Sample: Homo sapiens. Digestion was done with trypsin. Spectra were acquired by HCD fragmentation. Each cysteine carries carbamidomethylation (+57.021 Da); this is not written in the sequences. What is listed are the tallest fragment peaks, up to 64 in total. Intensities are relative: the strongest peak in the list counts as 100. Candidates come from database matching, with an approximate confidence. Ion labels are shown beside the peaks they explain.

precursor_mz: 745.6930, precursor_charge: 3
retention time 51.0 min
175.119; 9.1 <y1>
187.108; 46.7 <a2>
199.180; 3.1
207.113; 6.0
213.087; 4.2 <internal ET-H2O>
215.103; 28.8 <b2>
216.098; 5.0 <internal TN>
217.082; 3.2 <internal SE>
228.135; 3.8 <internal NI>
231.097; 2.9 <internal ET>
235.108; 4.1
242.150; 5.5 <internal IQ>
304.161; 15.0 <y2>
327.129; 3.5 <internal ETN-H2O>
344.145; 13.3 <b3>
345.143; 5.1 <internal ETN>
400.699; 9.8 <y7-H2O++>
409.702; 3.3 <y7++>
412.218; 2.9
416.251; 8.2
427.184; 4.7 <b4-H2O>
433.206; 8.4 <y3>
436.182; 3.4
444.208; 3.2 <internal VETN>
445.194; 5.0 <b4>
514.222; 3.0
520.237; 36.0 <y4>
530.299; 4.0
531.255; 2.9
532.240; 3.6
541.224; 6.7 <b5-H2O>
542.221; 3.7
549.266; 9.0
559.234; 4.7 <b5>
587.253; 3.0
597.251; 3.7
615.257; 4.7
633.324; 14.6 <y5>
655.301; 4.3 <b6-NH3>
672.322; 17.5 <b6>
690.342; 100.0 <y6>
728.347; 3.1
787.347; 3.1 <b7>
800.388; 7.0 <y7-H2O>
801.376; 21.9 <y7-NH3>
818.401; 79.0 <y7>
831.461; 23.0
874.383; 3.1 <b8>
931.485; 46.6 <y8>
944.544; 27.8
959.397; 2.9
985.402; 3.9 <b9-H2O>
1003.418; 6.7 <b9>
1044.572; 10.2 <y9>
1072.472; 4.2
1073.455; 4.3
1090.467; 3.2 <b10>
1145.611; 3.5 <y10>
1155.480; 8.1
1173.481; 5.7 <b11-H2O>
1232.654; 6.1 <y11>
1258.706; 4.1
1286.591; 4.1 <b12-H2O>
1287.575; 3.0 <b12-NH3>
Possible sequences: {"DVETNIDSESTLIQGISEER": "high"}
Modified residues: none
Elemental formula: C91H151N25O40
Calculated monoisotopic mass: 2234.0550 Da
Mass error: +1.0 ppm
Explained intensity: 80%
Species: Homo sapiens